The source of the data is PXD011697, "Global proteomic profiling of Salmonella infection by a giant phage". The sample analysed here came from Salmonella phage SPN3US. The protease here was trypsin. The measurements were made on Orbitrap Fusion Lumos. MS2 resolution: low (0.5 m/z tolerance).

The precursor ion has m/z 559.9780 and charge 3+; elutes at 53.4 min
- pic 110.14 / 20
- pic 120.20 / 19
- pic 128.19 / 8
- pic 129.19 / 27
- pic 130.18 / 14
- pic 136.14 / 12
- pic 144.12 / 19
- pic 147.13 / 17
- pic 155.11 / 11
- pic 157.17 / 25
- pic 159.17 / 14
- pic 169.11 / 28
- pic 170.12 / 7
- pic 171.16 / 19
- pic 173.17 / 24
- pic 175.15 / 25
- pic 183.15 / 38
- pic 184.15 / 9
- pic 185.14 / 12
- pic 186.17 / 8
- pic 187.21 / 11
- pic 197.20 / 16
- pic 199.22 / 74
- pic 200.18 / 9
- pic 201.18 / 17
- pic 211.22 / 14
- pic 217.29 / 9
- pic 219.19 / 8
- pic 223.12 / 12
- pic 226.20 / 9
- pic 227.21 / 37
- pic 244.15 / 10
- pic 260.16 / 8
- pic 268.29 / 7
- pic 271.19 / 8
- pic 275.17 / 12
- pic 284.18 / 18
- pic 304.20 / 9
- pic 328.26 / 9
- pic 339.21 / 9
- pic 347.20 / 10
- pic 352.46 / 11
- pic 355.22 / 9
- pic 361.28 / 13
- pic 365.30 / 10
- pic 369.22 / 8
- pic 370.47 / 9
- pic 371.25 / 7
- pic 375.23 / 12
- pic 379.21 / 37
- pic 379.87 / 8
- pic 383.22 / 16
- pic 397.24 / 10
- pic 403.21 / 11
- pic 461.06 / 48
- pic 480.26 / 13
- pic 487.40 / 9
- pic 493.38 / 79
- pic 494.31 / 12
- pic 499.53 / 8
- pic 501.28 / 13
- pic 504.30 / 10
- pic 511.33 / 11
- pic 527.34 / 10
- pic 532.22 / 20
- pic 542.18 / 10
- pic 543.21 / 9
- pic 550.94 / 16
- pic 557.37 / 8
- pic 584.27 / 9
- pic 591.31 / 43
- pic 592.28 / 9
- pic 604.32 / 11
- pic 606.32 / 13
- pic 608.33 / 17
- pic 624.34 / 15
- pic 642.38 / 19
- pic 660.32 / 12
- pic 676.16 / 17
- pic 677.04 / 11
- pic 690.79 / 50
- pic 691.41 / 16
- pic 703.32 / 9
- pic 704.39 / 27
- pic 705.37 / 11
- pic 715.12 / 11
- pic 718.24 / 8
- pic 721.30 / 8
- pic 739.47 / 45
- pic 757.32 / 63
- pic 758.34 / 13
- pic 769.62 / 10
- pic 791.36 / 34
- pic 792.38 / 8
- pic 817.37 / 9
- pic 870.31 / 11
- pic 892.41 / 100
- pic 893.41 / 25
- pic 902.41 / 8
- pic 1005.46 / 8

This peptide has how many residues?
15 amino acid residues.

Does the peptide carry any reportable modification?
No modifications to list.

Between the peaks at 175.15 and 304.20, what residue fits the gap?
The two peaks differ by 129.05; this matches glutamate (E), residue mass 129.04.

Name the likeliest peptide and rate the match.
VTPPGLDKLPQEVER - 99%

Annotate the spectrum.
y13(3+) at 493.38, y6 at 757.32, y12(2+) at 690.79, y12(3+) or b9(2+) at 461.06, y13(2+) at 739.47, b2-H2O at 183.15, y6(2+) at 379.21, y1 at 175.15, a2 at 173.17, y4 at 532.22, b2 at 201.18, y6 M+1 at 758.34, y5 at 660.32, y3 at 403.21, y7 at 870.31, y2 at 304.20, y9(2+) at 557.37